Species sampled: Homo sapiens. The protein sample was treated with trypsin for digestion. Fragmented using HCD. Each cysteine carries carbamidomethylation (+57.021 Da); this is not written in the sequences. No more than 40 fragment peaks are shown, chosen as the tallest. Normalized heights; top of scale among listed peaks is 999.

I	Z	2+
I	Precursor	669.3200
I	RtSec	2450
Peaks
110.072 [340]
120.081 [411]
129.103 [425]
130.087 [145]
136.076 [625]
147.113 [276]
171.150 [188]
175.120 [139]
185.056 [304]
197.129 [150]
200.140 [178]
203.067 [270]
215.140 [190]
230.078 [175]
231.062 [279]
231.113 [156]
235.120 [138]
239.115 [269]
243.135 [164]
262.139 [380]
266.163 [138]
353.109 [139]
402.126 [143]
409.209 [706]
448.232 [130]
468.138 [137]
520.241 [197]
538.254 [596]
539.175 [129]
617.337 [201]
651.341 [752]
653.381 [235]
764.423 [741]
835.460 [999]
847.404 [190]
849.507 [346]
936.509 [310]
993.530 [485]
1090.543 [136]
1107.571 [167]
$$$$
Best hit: DN[+0.9840]NGTALLEFDK
Confidence: low, 60%
Other possibilities: DNN[+0.9840]GTALLEFDK (very low, 20%); DNNGTALLEFDK at M+1 (very low, 10%)
Observed mass: 1336.625 Da
Peak annotations for the first candidate:
* 120.081 = imm F
* 129.103 = y(1)-H2O
* 130.087 = y(1)-NH3
* 147.113 = y(1)
* 203.067 = a(2)
* 215.140 = int. LE-CO
* 230.078 = int. N[+0.9840]N
* 231.062 = b(2)
* 243.135 = int. LE
* 262.139 = y(2)
* 402.126 = b(4)
* 409.209 = y(3)
* 520.241 = y(4)-H2O
* 538.254 = y(4)
* 651.341 = y(5)
* 764.423 = y(6)
* 835.460 = y(7)
* 936.509 = y(8)
* 993.530 = y(9)
* 1090.543 = y(10)-NH3
* 1107.571 = y(10)